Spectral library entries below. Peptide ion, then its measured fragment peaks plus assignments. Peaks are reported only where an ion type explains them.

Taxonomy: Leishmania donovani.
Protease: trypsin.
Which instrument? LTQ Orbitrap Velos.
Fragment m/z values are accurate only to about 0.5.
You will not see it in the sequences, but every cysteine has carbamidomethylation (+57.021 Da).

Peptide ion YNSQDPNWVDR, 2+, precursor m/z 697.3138
(261.15 8.7) [b2-NH3]
(278.07 14.9) [b2]
(290.18 12.1) [y2]
(389.22 26.8) [y3]
(476.24 12.2) [b4-NH3]
(575.29 5.9) [y4]
(590.32 21.2) [b5-H2O]
(608.27 17.1) [b5]
(786.40 100.0) [y6]
(787.58 17.9) [y6 13C]
(901.39 58.7) [y7]
(988.41 12.1) [b8-NH3]
(1029.54 11.4) [y8]
(1104.57 15.8) [b9]
(1116.55 48.5) [y9]
(1219.45 18.9) [b10]
Confidence: confident, 99%

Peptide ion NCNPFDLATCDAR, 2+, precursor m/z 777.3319
(246.11 11.5) [y2]
(258.08 12.6) [b2-NH3]
(275.10 20.9) [b2]
(343.29 5.1) [y3-H2O]
(521.23 17.8) [y4]
(615.23 13.8) [b5-H2O]
(622.35 41.3) [y5]
(623.27 6.0) [y5 13C]
(675.39 21.4) [y6-H2O]
(693.32 51.8) [y6]
(730.40 11.2) [b6-H2O]
(748.37 24.8) [b6]
(806.46 36.3) [y7]
(844.32 15.9) [b7-NH3]
(861.41 20.5) [b7]
(914.55 11.8) [b8-H2O]
(921.52 38.9) [y8]
(932.59 11.1) [b8]
(1033.63 5.5) [b9]
(1165.50 100.0) [y10]
(1175.57 5.4) [b10-H2O]
(1279.66 29.6) [y11]
Confidence: confident, 99%

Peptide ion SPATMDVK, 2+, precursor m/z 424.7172
(129.11 25.3) [y1-H2O]
(147.13 28.0) [y1]
(157.16 27.1) [a2]
(167.10 5.3) [b2-H2O]
(185.05 28.4) [b2]
(228.11 22.1) [a3 or y2-H2O]
(246.16 100.0) [y2]
(256.14 23.8) [b3]
(357.09 49.9) [b4]
(361.22 6.2) [y3]
(381.22 8.7) [y7(2+)]
(488.32 12.0) [b5]
(492.36 18.6) [y4]
(585.29 20.6) [b6-H2O]
(593.42 21.8) [y5]
(603.33 72.0) [b6]
(664.40 41.5) [y6]
Confidence: confident, 99%

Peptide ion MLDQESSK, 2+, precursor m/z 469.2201
(217.03 43.7) [a2]
(245.12 20.3) [b2]
(321.22 5.7) [y3]
(360.18 2.9) [b3]
(432.24 3.7) [y4-H2O]
(687.29 7.3) [b6-NH3]
(693.28 100.0) [y6]
(806.43 24.8) [y7]
Confidence: confident, 98%

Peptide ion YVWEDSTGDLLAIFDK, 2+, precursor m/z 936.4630
(409.18 85.7) [y3]
(449.25 17.4) [b3]
(522.23 39.4) [y4]
(576.30 37.9) [y5-NH3]
(665.28 35.4) [a5]
(706.40 58.6) [y6]
(819.34 54.9) [y7]
(991.57 59.9) [y9]
(1179.63 37.5) [y11]
(1294.66 100.0) [y12]
(1350.70 20.8) [b12]
(1423.58 30.2) [y13]
Confidence: confident, 99%